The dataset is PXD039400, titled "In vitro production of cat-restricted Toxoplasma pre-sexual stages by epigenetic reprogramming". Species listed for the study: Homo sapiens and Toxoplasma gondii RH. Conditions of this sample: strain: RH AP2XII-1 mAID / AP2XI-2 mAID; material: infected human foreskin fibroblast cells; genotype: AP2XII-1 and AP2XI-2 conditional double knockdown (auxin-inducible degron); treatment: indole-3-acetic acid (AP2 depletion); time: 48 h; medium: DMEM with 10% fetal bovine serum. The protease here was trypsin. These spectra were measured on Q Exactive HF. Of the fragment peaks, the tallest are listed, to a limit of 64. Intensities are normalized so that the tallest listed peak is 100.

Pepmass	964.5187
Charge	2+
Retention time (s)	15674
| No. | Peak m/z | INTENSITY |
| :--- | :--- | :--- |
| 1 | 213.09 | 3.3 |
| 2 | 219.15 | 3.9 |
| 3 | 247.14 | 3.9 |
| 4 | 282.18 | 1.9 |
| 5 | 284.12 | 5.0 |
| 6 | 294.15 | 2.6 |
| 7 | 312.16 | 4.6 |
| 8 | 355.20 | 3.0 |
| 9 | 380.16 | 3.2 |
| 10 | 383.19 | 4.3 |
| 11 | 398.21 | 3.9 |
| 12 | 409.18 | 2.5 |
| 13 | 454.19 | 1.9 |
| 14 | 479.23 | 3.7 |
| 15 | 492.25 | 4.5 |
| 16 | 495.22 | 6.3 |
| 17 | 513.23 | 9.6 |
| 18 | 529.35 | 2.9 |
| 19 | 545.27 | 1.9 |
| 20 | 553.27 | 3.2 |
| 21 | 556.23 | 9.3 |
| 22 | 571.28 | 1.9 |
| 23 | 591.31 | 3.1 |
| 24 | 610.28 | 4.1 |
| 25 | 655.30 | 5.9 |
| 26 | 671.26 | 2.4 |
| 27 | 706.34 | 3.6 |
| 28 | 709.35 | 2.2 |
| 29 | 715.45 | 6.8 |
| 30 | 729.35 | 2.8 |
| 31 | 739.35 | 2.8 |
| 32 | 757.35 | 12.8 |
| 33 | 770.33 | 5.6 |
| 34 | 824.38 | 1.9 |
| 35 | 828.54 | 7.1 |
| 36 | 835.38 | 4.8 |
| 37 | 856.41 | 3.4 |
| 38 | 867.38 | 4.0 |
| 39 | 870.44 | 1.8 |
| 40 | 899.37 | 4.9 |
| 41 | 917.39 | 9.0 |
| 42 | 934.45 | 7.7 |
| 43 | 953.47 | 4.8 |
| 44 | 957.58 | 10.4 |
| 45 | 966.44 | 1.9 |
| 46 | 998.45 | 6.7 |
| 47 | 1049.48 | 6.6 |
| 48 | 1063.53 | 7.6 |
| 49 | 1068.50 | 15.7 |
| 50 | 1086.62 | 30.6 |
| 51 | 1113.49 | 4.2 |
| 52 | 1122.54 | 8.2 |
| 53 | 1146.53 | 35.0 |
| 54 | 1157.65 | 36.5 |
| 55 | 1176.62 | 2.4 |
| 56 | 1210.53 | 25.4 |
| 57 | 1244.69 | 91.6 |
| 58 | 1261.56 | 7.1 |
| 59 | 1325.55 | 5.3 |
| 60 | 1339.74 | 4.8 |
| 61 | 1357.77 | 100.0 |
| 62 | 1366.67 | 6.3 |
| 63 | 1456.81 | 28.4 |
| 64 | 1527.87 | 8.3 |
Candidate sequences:
1) TSPDAVLSAEEISVLLQR 99%
Chemical formula: C83H142N22O30
Calculated mass: 1927.0262 Da
Precursor mass error: -1.7 ppm
Backbone bonds with an ion: 9 of 17
From protein: DnaJ domain-containing protein (BN1205_023720, B6KJQ3)
Residues: 603-620
Species: Toxoplasma gondii
Fragment assignments:
- int PD, 213.09
- int PDA, 284.12
- int PDAV, 383.19
- b5-18, 454.19
- y4, 529.35
- b6-18, 553.27
- b6, 571.28
- y6, 715.45
- y7, 828.54
- b10-18, 953.47
- y8, 957.58
- y9, 1086.62
- y10, 1157.65
- y11, 1244.69
- y12-18, 1339.74
- y12, 1357.77
- y14, 1527.87
Probable co-eluting peptide: VFYSLPDGKDPFPVDPDVEDVFDM[Oxidation]K, charge 3, m/z 963.12; its peaks: b2 247.14, y2 294.15, y3 409.18, y8 998.45, y9 1113.49, b10 1122.54, y10 1210.53, b12 1366.67